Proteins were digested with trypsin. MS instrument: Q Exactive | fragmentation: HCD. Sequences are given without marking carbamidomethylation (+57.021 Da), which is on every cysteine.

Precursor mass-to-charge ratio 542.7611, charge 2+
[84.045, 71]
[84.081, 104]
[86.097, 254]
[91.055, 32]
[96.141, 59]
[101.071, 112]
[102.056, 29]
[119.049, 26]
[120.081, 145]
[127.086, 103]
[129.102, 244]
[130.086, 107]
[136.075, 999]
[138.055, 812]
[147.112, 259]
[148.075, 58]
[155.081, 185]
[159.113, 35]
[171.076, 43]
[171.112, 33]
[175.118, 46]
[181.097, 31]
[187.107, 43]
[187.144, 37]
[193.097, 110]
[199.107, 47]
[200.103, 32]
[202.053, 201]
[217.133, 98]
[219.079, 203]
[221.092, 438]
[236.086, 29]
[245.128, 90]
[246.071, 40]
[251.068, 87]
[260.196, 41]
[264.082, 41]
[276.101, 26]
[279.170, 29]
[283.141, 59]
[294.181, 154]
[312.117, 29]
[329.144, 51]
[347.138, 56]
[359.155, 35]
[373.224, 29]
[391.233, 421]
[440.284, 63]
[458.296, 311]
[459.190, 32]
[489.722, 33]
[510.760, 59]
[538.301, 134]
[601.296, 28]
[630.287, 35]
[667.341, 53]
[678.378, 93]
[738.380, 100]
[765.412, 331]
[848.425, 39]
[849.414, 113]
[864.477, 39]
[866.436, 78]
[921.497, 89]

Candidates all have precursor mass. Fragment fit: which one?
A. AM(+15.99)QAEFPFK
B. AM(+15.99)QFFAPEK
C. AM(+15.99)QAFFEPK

Result: A, AM(+15.99)QAEFPFK.

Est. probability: 99%
Peak assignments: imm(E-H2O) at 84.045; imm(K-NH3) at 84.081; imm(Q) at 101.071; imm(E) at 102.056; imm(F) at 120.081; y1-H2O at 129.102; y1-NH3 at 130.086; y1 at 147.112; b2-CH4SO at 155.081; b2 at 219.079; b3-CH4SO at 283.141; y2 at 294.181; int QAE at 329.144; b3 at 347.138; y3-H2O at 373.224; y3 at 391.233; precursor-CH4SO²⁺ at 510.760; y4 at 538.301; b6-CH4SO at 630.287; y5 at 667.341; y6 at 738.380; y7-H2O at 848.425; y7-NH3 at 849.414; y7 at 866.436